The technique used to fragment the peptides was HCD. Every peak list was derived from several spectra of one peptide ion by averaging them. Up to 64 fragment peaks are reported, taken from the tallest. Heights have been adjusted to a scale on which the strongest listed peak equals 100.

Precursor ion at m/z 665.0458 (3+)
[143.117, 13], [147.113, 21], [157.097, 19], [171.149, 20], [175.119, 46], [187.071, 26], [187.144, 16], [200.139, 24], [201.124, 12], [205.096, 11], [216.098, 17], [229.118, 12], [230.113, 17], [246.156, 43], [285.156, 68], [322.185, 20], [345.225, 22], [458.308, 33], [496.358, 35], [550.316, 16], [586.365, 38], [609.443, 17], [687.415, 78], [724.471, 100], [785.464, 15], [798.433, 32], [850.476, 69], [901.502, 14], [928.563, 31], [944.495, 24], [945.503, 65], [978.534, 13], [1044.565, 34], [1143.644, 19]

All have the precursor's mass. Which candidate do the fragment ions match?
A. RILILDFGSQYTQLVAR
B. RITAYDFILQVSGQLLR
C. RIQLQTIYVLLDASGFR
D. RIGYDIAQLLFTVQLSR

The answer is A.

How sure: confident
What each peak is:
175.119 → y1
201.124 → LD-CO internal
205.096 → FG internal
216.098 → SQ internal
229.118 → LD internal
230.113 → TQ internal
246.156 → y2
345.225 → y3
458.308 → y4
496.358 → b4
586.365 → y5
609.443 → b5
687.415 → y6
724.471 → b6
850.476 → y7
901.502 → b16-NH3++
928.563 → b8
978.534 → y8
1143.644 → b10